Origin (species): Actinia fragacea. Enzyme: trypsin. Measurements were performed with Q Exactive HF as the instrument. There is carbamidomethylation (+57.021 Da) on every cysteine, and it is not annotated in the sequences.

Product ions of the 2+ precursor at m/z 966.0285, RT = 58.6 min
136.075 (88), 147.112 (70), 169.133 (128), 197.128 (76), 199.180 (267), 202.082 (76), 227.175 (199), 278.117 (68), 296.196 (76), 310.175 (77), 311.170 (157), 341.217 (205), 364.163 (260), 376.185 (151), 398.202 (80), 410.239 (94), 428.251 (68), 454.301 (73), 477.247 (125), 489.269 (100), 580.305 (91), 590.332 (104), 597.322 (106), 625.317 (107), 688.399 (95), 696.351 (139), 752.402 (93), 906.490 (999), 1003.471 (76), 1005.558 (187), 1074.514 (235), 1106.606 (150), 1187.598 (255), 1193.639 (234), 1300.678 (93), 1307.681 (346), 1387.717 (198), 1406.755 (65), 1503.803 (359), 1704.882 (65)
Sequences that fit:
#1 IISNPVNSTVPIASEVYK - 0.99
Molecular formula: C87H143N21O28 | Calculated monoisotopic mass: 1930.0411 Da | Precursor mass error: +0.7 ppm | Cleavages seen: 12 of 17 | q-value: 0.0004 | Protein: Malate dehydrogenase (LOC116287870, A0A6P8H4G2) | Precursor neutral mass: 1930.042 Da | Termini: one end was not made by the enzyme | Residues whose order the peaks leave open: S3-N4, P11-I12, S14-V16
Peaks accounted for: 906.490 [y8+], 1503.803 [y14+], 1307.681 [y12+], 199.180 [a2+], 1193.639 [y11+], 227.175 [b2+], 1005.558 [y9+], 311.170 [NPV internal], 1106.606 [y10+], 696.351 [y6+], 169.133 [PV-CO internal], 625.317 [y5+], 597.322 [y11++], 410.239 [b4-H2O+], 752.402 [y14++], 136.075 [Y immonium], 398.202 [SNPV internal], 310.175 [y2+], 296.196 [b3-H2O+], 202.082 [SN internal], 197.128 [PV internal], 147.112 [y1+], 428.251 [b4+], 1704.882 [y16+], 1406.755 [y13+]